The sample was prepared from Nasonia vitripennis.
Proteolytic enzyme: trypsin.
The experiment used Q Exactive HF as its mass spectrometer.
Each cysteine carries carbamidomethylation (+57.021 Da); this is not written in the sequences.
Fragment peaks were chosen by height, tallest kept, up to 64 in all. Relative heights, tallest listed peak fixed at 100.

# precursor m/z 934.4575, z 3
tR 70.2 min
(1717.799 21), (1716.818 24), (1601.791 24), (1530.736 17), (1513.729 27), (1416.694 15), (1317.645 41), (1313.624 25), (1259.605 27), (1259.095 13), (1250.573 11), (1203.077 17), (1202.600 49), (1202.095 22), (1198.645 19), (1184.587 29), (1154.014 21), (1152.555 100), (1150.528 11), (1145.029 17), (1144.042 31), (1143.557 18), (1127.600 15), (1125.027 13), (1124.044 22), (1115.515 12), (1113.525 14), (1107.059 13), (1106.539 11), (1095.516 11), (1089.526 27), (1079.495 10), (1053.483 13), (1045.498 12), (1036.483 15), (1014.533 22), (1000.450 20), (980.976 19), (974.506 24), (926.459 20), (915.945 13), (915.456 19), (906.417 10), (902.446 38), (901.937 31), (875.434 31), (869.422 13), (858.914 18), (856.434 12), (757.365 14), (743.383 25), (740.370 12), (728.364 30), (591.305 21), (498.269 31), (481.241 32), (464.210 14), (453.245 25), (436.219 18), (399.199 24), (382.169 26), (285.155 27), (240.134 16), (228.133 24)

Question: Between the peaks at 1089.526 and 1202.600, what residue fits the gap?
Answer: That is a gap of 113.074, so it matches leucine or isoleucine (L/I) (residue mass 113.084).

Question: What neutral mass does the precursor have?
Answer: 2800.351 Da, from (m/z − 1.00728) × 3.

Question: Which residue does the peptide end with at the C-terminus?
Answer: K, that is, lysine.

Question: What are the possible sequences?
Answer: GNLNVGGTQMLDANVDIDVFHSKNDK
P(correct): 99%

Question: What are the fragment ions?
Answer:
228.13 → internal NL
285.16 → b3
382.17 → b4-17
399.20 → b4
481.24 → b5-17
498.27 → b5
591.31 → y5
728.36 → y6
757.37 → y13-17^2
858.91 → y15^2
875.43 → y7
915.46 → y16^2
974.51 → y8
980.98 → y17^2
1036.48 → y18-17^2
1089.53 → y9
1095.52 → y19^2
1115.52 → y20-17^2
1124.04 → y20^2
1143.56 → y21-18^2
1144.04 → y21-17^2
1152.56 → y21^2
1184.59 → y10-18
1202.10 → y22^2
1202.60 → y10
1250.57 → y23-17^2
1259.10 → y23^2
1259.61 → y23^2 13C
1317.65 → y11
1416.69 → y12
1513.73 → y13-17
1530.74 → y13
1601.79 → y14
1716.82 → y15

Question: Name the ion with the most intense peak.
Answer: For m/z 1152.555, the assignment is y21^2: the last 21 residues (GGTQMLDANVDIDVFHSKNDK), charge 2+.